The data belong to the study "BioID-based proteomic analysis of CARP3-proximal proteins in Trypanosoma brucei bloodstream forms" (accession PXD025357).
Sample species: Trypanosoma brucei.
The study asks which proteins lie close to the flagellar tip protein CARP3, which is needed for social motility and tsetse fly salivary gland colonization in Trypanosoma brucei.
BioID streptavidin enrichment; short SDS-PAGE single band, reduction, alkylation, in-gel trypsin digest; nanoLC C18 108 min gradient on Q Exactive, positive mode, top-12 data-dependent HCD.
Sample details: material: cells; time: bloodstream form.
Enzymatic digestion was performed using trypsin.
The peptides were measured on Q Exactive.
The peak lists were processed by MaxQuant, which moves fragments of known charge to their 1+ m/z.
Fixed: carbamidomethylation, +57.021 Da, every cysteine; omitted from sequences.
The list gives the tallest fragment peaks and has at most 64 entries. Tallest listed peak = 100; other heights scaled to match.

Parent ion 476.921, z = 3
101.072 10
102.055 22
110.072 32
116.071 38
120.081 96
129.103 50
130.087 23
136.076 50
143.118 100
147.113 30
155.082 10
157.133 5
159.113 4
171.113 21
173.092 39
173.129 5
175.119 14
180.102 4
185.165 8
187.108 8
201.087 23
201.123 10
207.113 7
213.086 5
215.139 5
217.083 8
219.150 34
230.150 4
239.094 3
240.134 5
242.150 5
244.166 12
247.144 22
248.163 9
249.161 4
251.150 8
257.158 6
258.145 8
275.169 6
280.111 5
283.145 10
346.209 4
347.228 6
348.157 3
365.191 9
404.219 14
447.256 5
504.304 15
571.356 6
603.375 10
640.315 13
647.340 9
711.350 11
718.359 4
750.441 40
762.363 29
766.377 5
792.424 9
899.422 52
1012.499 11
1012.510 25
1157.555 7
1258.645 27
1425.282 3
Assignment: GIFVLHDAETAQK
Confidence: firm, 99%
Monoisotopic mass: 1427.7409 Da
Share of listed intensity explained: 63%
Cleavages seen: 9 of 12
Protein's organism: Trypanosoma brucei
What each peak is:
* 147.113 = y1 +K
* 275.169 = y2 +Q
* 346.209 = y3 +A
* 447.256 = y4 +T
* 647.340 = y6 +AE
* 762.363 = y7 +D
* 899.422 = y8 +H
* 1012.510 = y9 +L
* 1258.645 = y11 +FV
* 171.113 = b2 +GI
* 129.103 = y1-H2O
* 130.087 = y1-NH3
* 258.145 = y2-NH3
* 143.118 = a2
* 155.082 = int(TA-H2O)
* 173.092 = int(TA)
* 201.087 = int(AE)
* 219.150 = int(FV-CO)
* 247.144 = int(FV)
* 251.150 = int(LH)
* 101.072 = Q immonium
* 102.055 = E immonium
* 110.072 = H immonium
* 120.081 = F immonium